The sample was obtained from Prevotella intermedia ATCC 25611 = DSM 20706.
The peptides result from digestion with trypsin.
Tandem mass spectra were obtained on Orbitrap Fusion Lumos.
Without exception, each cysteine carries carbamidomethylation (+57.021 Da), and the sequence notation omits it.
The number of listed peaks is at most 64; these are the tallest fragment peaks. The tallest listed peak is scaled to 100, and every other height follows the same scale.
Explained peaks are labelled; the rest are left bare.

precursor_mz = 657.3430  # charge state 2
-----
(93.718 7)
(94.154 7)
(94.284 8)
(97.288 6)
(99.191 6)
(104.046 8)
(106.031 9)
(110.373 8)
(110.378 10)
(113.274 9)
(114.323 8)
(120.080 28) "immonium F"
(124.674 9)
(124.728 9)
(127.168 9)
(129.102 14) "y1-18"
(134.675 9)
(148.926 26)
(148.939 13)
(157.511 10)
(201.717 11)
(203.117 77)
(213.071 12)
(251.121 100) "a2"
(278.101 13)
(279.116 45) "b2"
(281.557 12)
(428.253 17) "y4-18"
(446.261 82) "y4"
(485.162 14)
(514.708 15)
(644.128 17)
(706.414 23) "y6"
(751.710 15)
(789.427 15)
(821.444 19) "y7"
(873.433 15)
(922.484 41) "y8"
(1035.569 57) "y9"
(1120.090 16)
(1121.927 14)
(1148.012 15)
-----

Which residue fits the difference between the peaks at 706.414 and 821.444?
The gap amounts to 115.030; the matching residue is aspartate (D) at residue mass 115.027.

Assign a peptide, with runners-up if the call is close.
1. FMLTDFLPTTK, almost certain, 99%

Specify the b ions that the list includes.
b2.

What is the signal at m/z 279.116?
m/z 279.116 is assigned as b2, that is, the first 2 residues (FM), charge 1+.